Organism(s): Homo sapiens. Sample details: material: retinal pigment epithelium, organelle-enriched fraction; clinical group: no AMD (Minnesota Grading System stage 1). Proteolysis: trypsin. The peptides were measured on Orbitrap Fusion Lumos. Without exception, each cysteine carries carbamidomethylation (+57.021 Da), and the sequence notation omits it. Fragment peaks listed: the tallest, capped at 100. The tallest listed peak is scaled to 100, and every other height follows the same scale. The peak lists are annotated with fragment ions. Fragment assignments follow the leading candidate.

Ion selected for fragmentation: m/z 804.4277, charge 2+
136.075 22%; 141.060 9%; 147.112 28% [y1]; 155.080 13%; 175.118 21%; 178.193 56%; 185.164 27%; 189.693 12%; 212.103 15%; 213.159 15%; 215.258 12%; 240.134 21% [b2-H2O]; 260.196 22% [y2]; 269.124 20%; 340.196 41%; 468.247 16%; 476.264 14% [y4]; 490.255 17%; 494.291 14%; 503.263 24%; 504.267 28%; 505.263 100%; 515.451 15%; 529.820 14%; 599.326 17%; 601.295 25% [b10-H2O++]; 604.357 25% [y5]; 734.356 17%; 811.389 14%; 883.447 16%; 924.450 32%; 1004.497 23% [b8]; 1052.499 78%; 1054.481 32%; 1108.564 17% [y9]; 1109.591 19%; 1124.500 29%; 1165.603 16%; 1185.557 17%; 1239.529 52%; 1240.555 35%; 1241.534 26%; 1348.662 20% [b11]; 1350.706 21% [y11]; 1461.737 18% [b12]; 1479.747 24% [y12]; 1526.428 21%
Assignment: KELEEDFIKSELK - 0.99
Mass error: -2.8 ppm
Bonds covered: 7 of 12
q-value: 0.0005
Source protein: Coactosin-like protein (COTL1, Q14019)